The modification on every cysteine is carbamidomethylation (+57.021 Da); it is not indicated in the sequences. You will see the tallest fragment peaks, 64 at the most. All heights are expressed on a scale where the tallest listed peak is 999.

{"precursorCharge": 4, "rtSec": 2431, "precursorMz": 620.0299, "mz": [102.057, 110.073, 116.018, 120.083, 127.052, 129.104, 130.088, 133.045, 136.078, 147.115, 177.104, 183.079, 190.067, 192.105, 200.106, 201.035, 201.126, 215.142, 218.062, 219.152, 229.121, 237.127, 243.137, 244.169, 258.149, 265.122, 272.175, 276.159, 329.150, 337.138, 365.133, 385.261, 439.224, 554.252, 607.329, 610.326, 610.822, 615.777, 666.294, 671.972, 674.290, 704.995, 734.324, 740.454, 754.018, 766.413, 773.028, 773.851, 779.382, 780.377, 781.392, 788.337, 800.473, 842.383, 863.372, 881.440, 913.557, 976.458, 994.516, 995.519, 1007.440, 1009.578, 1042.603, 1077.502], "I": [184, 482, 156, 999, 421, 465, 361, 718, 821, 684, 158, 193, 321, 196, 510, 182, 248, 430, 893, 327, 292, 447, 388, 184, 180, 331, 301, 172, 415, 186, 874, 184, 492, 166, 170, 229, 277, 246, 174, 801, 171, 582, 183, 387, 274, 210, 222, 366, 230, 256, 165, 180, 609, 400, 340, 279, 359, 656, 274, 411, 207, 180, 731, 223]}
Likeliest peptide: CGFVGCIHGDNQNHDLVDYEK, 99%
PTMs: only the fixed ones; Chemical formula: C104H153N31O36S2; Theoretical neutral mass: 2476.0536 Da; Mass error: +14.9 ppm; Share of listed intensity explained: 51%; Bond coverage: 12 of 20; From protein: asparagine synthase (glutamine-hydrolyzing) (asnB, A0AAW8RFJ6); Organism: Carnobacterium divergens; Observed mass: 2476.090 Da; Residues the ladder does not order: G5-I7, G9-H14, L16-V17
What each peak is:
y_1 +K	147.12
y_2 +E	276.16
y_3 +Y	439.22
y_4 +D	554.25
y_6 +LV	766.41
y_7 +D	881.44
y_13++	773.85
y_14++ +H	842.38
y_17+++ +GCI	671.97
y_18+++ +V	705.00
y_19+++ +F	754.02
y_20+++ +G	773.03
b_2 +CG	218.06
b_3 +F	365.13
y_1-H2O	129.10
y_1-NH3	130.09
y_2-H2O	258.15
a_1	133.05
a_2	190.07
a_3	337.14
parent-NH3++++	615.78
internal-DL-CO	201.13
internal-DL	229.12
imm E	102.06
imm H	110.07
imm F	120.08
imm Y	136.08

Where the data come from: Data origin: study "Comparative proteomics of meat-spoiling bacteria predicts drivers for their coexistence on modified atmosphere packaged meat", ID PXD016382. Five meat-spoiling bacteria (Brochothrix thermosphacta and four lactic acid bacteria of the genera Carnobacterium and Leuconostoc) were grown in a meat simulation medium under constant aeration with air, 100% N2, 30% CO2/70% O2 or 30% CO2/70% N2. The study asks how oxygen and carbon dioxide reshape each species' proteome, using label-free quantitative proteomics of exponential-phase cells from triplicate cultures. Sample conditions: material: bacterial cells; medium: meat simulation medium; time: exponential growth phase. Proteins were digested with trypsin. Spectra from Q Exactive HF-X, fragmentation method HCD.